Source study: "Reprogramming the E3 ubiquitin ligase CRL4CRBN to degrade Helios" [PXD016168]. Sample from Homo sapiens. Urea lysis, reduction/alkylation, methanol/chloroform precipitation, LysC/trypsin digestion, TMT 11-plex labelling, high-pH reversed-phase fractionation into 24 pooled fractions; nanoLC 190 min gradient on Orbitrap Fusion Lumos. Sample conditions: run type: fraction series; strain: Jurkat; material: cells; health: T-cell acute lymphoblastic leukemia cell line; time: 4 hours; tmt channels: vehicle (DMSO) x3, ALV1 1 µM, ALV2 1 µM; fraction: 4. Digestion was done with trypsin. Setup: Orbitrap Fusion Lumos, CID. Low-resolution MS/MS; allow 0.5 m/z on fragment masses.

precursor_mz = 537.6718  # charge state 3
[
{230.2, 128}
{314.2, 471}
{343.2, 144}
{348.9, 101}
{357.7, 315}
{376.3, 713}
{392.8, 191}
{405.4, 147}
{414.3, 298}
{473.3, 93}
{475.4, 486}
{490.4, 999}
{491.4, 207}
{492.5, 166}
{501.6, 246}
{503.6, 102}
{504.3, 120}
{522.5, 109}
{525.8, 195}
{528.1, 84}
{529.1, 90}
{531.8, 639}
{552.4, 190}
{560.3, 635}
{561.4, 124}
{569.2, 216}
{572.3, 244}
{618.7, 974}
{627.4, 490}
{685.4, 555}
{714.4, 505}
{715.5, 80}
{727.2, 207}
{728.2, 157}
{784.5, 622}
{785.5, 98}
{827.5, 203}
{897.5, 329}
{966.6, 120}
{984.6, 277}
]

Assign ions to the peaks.
490.4 → y2
618.7 → b9^2
376.3 → y1
531.8 → precursor-H2O^3
784.5 → b5
685.4 → b4
714.4 → y4
627.4 → y3
314.2 → y3^2
897.5 → b6
357.7 → y4^2
414.3 → y5^2
984.6 → b7
572.3 → b3
491.4 → y2 iso1
827.5 → y5
392.8 → b5^2
552.4 → b8-H2O^2
405.4 → y5-H2O^2
343.2 → b1
966.6 → b7-H2O
785.5 → b5 iso1
473.3 → y2-NH3
715.5 → y4 iso1

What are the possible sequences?
(tmt)-ITQLVLSHNK(tmt)
Match confidence: near certain

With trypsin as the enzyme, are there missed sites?
No missed sites.

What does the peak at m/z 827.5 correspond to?
The identity of the m/z 827.5 peak is y5: the last 5 residues (LSHNK), charge 1+.